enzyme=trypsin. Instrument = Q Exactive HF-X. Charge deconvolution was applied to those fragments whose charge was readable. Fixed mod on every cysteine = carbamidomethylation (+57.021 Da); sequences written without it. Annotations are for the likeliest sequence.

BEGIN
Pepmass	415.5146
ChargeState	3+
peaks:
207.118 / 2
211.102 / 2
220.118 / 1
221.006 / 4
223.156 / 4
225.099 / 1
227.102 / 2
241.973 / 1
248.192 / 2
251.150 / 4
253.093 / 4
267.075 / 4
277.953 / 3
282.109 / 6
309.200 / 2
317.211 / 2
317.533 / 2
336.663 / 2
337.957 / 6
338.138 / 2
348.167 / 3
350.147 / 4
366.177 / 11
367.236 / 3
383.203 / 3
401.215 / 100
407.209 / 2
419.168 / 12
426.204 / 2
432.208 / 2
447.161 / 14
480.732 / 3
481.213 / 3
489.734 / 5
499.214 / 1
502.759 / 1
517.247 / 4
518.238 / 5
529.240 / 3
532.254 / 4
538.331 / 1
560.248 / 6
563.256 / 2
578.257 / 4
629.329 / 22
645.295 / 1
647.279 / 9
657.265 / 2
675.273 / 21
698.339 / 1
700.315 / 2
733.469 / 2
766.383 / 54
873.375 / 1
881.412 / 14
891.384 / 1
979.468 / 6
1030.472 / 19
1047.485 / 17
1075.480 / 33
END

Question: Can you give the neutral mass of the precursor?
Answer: The calculation (m/z − 1.00728) × 3 returns 1243.522 Da.

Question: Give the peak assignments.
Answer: {"y3": 401.215, "y6": 766.383, "y5": 629.329, "y9-H3PO4": 1047.485, "y7": 881.412, "internal-DHL": 366.177, "b5-H3PO4": 518.238, "y8^2+": 489.734, "internal-HL": 251.150, "b2": 267.075, "internal-PDHLD": 578.257, "internal-DH": 253.093, "internal-HL-CO": 223.156, "internal-PDH": 350.147, "y3-H2O": 383.203, "y8-H2O^2+": 480.732, "internal-PE": 227.102, "y7-H2O^2+": 432.208, "y4-NH3": 499.214, "internal-DH-CO": 225.099}

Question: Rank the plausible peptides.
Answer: VS[Phospho]PDHLDPER
Certainty: high

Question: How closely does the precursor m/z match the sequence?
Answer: -1.2 ppm, based on a calculated m/z of 415.5151.

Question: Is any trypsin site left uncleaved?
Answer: Zero.